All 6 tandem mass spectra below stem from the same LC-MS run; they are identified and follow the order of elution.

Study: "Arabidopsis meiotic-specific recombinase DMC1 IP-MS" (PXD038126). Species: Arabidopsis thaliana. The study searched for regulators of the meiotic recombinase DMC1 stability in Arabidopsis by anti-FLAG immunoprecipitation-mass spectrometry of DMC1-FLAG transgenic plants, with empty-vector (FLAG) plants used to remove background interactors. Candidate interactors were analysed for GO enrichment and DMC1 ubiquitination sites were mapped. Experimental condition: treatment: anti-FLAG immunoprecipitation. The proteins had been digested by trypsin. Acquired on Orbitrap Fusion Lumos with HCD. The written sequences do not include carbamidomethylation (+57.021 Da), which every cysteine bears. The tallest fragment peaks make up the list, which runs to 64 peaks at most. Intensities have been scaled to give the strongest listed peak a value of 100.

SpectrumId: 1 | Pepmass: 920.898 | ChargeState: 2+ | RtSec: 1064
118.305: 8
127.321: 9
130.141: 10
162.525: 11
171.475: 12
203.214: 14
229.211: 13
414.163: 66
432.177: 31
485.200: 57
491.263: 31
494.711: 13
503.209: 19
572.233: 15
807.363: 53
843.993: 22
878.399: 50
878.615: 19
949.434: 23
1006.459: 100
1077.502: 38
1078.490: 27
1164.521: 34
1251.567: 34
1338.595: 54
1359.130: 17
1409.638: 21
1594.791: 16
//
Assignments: y5 at 491.26, y9 at 807.36, y10 at 878.40, y11 at 949.43, y12 at 1006.46, y13 at 1077.50, y14 at 1164.52, y15 at 1251.57, y16 at 1338.60, y17 at 1409.64, b4 at 432.18, b5 at 503.21, b4-H2O at 414.16, b5-H2O at 485.20, b6-H2O at 572.23
Ranking:
1) (ac)-SSNTASSSAGAAGSGDSSAAR [99%]
Source protein: ALA-interacting subunit 3 (ALIS3, Q9SLK2); Position in protein: 2-22; Residues the ladder does not order: S1-T4, G13-D16, S17-R21

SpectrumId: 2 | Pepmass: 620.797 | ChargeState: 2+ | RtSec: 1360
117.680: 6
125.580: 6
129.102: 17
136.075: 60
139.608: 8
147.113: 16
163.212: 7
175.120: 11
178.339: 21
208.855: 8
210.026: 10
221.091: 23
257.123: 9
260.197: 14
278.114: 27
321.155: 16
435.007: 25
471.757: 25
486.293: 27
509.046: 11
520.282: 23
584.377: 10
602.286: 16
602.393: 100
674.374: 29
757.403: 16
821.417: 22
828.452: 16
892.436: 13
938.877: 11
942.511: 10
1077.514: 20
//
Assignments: y1 at 147.11, y2 at 260.20, y4 at 486.29, y6 at 674.37, y7 at 821.42, y8 at 892.44, y11 at 1077.51, b2 at 221.09, b3 at 278.11, y1-H2O at 129.10, y8-CH4SO at 828.45, int. GGAA at 257.12, immonium Y at 136.08
Ranking:
1) YGGAAM(ox)TSPELK [99%]
Residues the ladder does not order: T7-S8, P9-E10

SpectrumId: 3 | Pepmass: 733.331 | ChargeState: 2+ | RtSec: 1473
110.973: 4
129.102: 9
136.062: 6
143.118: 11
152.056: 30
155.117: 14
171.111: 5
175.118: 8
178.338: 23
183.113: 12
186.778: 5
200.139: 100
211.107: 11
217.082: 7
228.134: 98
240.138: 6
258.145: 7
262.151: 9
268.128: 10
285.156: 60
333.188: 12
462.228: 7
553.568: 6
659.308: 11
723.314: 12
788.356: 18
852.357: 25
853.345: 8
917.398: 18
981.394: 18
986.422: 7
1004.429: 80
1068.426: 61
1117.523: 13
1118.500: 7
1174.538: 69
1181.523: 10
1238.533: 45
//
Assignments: y1 at 175.12, y2 at 262.15, y3 at 333.19, y4 at 462.23, y6 at 723.31, y7 at 852.36, y8 at 981.39, y9 at 1068.43, y10 at 1181.52, y11 at 1238.53, b2 at 228.13, b3 at 285.16, b9 at 1004.43, y6-CH4SO at 659.31, y7-CH4SO at 788.36, y8-CH4SO at 917.40, y11-CH4SO at 1174.54, b2-NH3 at 211.11, b3-NH3 at 268.13, b9-H2O at 986.42, a2 at 200.14, int. LG-CO at 143.12, int. LG at 171.11, int. SE at 217.08, int. GLS at 258.15
Ranking:
1) NLGLSEENM(ox)EASR [99%]
Residues the ladder does not order: N1-L2, N8-M9

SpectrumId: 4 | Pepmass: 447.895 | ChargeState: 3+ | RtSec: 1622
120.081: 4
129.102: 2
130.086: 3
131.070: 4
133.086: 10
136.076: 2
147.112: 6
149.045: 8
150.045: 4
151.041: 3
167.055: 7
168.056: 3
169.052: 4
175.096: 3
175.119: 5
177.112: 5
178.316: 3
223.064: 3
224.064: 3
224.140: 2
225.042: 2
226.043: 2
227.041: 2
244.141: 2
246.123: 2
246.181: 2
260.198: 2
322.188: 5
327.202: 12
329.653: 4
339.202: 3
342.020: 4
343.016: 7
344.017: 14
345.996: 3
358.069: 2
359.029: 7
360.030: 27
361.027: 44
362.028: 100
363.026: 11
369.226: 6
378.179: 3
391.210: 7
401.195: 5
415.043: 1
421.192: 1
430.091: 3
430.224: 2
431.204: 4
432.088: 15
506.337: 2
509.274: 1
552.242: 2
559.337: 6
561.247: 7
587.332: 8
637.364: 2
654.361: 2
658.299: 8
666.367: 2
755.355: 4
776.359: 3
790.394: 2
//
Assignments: y1 at 175.12, y4 at 561.25, y5 at 658.30, y5++ at 329.65, y6 at 755.36, y6++ at 378.18, b2 at 244.14, b3 at 391.21, b5 at 587.33, b6-H2O at 666.37, a5 at 559.34, immonium F at 120.08
Ranking:
1) SRFPVPPPECR [90%]
Residues the ladder does not order: S1-R2, P4-V5, P8-C10

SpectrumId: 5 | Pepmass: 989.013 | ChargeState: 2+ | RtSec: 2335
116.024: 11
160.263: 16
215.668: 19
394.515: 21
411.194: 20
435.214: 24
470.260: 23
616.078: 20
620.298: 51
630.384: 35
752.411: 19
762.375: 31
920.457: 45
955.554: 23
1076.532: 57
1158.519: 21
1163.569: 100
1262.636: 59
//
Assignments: y5 at 435.21, y8 at 620.30, y10 at 762.38, y12 at 920.46, y14 at 1076.53, y15 at 1163.57, y16 at 1262.64, b5-H2O at 470.26
Ranking:
1) SVSTLNLVSGVSAAAGGAGGSSK [90%]
Residues the ladder does not order: S1-L7, G10-V11, S12-A13, G16-A18, G19-K23

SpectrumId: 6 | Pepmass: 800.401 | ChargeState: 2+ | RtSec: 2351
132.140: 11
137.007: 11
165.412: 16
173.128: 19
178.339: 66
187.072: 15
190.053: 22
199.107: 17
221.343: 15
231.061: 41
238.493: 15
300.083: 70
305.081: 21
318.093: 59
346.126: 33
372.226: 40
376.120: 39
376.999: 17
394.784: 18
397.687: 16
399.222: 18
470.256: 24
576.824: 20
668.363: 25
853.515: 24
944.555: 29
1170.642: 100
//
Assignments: y3 at 372.23, y8 at 853.52, b1 at 190.05, b2 at 305.08, b3 at 376.12
Ranking:
1) (ac)-M(ox)DAELEPVALTPQK [90%]
Residues the ladder does not order: E4-E6, P7-T11, P12-K14